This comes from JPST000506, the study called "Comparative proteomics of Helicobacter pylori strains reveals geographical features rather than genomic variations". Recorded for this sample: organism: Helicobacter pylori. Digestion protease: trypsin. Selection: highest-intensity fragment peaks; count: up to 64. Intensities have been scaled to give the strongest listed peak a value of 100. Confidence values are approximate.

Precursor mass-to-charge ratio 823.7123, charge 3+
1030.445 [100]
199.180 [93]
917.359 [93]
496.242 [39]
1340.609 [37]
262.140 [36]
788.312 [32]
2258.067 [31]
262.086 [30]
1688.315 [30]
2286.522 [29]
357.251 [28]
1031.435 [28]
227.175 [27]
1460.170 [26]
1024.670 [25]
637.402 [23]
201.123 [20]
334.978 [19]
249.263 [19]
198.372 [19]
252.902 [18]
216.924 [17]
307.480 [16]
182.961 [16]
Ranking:
  (+57.02)-MAGHYGNELVTC(+57.02)QNEVLSFDK (prob. 0.20)
  MAGH(+57.02)YGNELVTC(+57.02)QNEVLSFDK (prob. 0.15)
Localization is not certain.
Identified fragments, taking the likeliest candidate: b9 = 1030.445; b8 = 917.359; y4 = 496.242; y11 = 1340.609; y2 = 262.140; b7 = 788.312